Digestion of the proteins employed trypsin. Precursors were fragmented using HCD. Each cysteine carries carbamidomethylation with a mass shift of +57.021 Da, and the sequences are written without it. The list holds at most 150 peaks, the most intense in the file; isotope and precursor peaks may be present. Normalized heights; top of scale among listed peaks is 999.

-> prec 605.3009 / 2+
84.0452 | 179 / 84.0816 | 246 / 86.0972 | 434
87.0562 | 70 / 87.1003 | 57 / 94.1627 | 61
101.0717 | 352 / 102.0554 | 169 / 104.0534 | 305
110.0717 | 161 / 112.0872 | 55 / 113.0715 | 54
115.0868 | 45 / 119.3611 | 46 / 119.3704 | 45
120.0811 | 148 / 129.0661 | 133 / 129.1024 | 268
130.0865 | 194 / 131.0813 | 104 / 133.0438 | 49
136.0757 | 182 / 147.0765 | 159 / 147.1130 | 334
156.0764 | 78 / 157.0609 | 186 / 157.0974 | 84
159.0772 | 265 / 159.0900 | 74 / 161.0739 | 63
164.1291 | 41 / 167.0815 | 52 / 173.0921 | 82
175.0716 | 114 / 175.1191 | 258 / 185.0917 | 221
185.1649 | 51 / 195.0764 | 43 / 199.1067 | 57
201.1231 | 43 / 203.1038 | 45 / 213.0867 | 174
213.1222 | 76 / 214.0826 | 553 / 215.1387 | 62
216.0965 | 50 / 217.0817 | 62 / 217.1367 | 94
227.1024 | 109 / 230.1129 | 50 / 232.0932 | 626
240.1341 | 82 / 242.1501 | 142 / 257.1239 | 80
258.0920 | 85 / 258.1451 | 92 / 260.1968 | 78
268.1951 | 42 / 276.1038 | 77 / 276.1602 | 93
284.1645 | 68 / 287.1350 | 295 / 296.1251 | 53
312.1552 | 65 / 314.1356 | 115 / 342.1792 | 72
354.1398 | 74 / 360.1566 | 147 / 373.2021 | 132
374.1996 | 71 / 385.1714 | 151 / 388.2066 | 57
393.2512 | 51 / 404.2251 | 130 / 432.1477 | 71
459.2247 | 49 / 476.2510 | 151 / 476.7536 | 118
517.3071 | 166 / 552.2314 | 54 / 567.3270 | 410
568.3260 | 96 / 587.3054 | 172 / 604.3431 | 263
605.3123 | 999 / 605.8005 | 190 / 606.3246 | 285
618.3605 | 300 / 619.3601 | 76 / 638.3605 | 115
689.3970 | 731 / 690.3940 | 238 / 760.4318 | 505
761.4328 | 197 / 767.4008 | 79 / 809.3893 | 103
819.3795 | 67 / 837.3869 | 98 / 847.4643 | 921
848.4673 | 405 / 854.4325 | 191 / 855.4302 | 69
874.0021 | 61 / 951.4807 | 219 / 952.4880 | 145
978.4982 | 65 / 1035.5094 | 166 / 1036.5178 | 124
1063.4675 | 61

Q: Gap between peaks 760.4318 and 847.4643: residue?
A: The separation is 87.0325, consistent with serine (S) at residue mass 87.0320.

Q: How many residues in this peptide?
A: Length: 12 residues.

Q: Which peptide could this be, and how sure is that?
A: {"SSGMSAATLQTR": 0.99}

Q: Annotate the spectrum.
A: 847.4643 -> y8 | 689.3970 -> y6 | 232.0932 -> b3 | 214.0826 -> b3-H2O | 760.4318 -> y7 | 86.0972 -> Imm-L/I | 848.4673 -> y8 13C | 101.0717 -> Imm-Q | 104.0534 -> Imm-M | 618.3605 -> y5 | 175.1191 -> y1 | 690.3940 -> y6 13C | 761.4328 -> y7 13C | 157.0609 -> b2-H2O | 84.0452 -> Imm-Q-NH3 | 517.3071 -> y4 | 147.0765 -> a2 | 404.2251 -> y3 | 175.0716 -> b2 | 258.0920 -> internal SGM-H2O | 276.1038 -> internal SGM | 619.3601 -> y5 13C | 978.4982 -> y9 | 87.1003 -> Imm-L/I 13C | 112.0872 -> Imm-R-NH3 | 230.1129 -> internal SAA

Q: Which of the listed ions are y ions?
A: y1, y3, y4, y5, y6, y7, y8 and y9.